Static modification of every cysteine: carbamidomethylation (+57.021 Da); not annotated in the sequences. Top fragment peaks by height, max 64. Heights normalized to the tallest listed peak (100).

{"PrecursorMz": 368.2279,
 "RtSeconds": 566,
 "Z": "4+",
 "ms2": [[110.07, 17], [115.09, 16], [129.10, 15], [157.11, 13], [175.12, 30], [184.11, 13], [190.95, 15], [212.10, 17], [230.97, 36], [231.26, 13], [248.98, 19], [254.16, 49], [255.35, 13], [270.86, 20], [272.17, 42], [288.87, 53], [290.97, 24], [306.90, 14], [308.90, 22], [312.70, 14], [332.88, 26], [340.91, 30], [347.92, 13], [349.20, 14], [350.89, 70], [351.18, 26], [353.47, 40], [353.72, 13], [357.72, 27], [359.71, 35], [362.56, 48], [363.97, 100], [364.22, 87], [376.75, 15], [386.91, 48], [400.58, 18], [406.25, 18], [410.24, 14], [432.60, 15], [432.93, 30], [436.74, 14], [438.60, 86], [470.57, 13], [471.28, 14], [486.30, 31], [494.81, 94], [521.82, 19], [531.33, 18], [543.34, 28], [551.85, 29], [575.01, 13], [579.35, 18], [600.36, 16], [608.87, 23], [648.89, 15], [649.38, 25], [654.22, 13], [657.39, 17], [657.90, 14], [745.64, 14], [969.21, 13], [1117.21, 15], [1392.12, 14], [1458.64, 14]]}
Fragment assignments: y1 +R = 175.12, y2 +P = 272.17, y5^2+ +PVR = 312.70, y6^2+ +K = 376.75, y9^2+ +PPR = 551.85, y10^2+ +N = 608.87, y10^3+ = 406.25, y11^2+ +P = 657.39, y11^3+ = 438.60, b2 +RP = 254.16, b6^2+ = 359.71, b9^2+ +KPV = 521.82, b11^3+ +RP = 432.60, y1-H2O = 157.11, y8-NH3^2+ = 494.81, y9-NH3^2+ = 543.34, y10-NH3^2+ = 600.36, y11-NH3^2+ = 648.89, b3-NH3 = 351.18, prec-NH3^4+ = 363.97, prec-NH3^4+ M+1 = 364.22
Ranked matches:
1. RPNPPRKPVRPR (99%)
Theoretical neutral mass: 1468.8851 Da | Share of listed intensity explained: 45% | Bond coverage: 8 of 11

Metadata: Sample details: run type: standard. Ions fragmented via HCD. These are synthetic peptides, not a digest.